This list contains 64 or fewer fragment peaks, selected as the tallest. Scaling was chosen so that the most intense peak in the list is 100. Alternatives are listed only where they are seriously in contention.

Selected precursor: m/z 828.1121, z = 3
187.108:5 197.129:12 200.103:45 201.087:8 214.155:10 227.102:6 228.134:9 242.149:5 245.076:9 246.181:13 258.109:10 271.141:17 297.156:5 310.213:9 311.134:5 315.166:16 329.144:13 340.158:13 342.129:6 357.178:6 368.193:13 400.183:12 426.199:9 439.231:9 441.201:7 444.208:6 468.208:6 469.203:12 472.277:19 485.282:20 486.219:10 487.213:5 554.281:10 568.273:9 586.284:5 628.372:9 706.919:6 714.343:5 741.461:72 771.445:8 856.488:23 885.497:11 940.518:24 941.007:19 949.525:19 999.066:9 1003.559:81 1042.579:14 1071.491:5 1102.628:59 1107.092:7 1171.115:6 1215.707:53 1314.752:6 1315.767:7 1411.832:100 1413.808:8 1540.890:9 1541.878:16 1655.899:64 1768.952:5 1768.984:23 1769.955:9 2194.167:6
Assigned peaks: y2 = 246.181, y4 = 472.277, y5 = 628.372, y6 = 741.461, y7 = 856.488, y8 = 1003.559, y9 = 1102.628, y10 = 1215.707, y12 = 1411.832, y13 = 1540.890, y14 = 1655.899, y15 = 1768.984, b3 = 200.103, b4 = 271.141, b5 = 400.183, b6 = 487.213, b7 = 586.284, b8 = 714.343, b11 = 1071.491, y16-NH3^2 = 940.518, y19-H2O = 2194.167, b6-H2O = 469.203, b7-H2O = 568.273, internal SV = 187.108, internal PV = 197.129, internal AE = 201.087, internal QI-CO = 214.155, internal EP = 227.102, internal VQ = 228.134, internal QI = 242.149, internal DE = 245.076, internal GAE = 258.109, internal SVQ-H2O = 297.156, internal PVL = 310.213, internal SVQ = 315.166, internal AGAE = 329.144, internal DEP = 342.129, internal QID = 357.178, internal DEPV = 441.201, internal ESVQ = 444.208, internal QIDE = 486.219
Leading candidate: AAGAESVQIDEPVLVFDLRPEVK - 0.99
PTMs: none; Molecular formula: C111H180N28O36; Share of listed intensity explained: 78%; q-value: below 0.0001; Protein match: 5-methyltetrahydropteroyltriglutamate--homocysteine S-methyltransferase (SMACR_05345, A0A8S8ZWH3); Organism: Sordaria macrospora; Neutral mass: 2481.314 Da; Order taken from the database: A1-G3, P12-V13, P20-E21, V22-K23

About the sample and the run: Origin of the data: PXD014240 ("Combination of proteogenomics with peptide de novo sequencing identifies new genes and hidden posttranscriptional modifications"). Sample: Sordaria macrospora. Proteolysis: trypsin.